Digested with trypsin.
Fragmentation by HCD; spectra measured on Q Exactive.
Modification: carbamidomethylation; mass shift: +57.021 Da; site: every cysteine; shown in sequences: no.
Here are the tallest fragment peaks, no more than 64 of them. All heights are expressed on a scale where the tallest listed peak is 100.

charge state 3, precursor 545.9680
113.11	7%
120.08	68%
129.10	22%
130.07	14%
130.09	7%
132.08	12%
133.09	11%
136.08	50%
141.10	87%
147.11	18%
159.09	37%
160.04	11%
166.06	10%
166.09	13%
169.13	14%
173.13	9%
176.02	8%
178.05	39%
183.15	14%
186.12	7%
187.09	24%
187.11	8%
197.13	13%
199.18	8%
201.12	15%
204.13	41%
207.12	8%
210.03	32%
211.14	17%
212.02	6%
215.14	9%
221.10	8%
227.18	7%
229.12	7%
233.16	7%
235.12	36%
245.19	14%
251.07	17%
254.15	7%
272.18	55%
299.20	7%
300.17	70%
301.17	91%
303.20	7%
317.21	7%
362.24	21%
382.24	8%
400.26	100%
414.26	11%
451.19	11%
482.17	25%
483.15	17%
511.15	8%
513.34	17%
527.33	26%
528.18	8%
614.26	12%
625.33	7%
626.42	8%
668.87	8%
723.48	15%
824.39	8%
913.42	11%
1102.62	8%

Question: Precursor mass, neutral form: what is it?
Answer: It comes to 1634.882 Da, via (m/z − 1.00728) × 3.

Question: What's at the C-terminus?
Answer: Lysine [K].

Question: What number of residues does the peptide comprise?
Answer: 14 amino acid residues.

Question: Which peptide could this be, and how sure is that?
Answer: IWPHSEYPLIPVGK
Estimated confidence: 0.99

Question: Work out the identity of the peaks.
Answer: 129.10: y1-H2O, 130.09: y1-NH3, 136.08: imm. Y, 147.11: y1, 159.09: imm. W, 186.12: y2-H2O, 187.11: y2-NH3, 204.13: y2, 254.15: internal-PVG, 272.18: a2, 300.17: b2, 303.20: y3, 362.24: y7^2+, 382.24: y4-H2O, 400.26: y4, 451.19: internal-PHSE, 513.34: y5, 614.26: internal-PHSEY, 626.42: y6, 668.87: y12^2+, 723.48: y7, 913.42: b7, 1102.62: y10